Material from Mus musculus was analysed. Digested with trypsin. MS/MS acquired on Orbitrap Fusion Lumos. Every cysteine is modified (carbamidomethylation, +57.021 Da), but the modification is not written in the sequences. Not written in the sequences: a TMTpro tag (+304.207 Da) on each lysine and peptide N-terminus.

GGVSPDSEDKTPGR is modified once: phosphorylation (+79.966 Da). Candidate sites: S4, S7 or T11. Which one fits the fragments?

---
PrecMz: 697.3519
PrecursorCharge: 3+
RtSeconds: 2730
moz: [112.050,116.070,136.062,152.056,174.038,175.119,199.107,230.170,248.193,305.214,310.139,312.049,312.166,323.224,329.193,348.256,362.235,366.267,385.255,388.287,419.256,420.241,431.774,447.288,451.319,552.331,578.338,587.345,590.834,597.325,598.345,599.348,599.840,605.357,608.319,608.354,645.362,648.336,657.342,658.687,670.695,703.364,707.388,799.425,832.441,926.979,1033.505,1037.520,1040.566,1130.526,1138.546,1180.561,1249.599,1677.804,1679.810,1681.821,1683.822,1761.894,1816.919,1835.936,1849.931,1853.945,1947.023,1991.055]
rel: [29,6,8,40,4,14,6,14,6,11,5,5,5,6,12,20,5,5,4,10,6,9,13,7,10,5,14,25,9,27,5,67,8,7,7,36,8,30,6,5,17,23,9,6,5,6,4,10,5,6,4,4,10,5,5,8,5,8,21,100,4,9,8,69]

Checked against y8^2 at 597.325 and y10^2 at 703.364: S4 fits, no fit for S7. When tested against y5^2 at 431.774, y8^2 at 597.325 and y10^2 at 703.364, the placement at S4 holds and the placement at T11 does not. Site: S4. Peptide: GGVS(+79.97)PDSEDKTPGR.

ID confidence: 0.99
Annotation:
mz,ion
175.12,y1
329.19,y3
431.77,y5^2
597.33,y8^2
703.36,y10^2
362.24,b1
419.26,b2
312.17,y3-17
587.35,b4-98
799.43,b6-98
1130.53,b9-98
832.44,b11-98^2
305.21,intact tag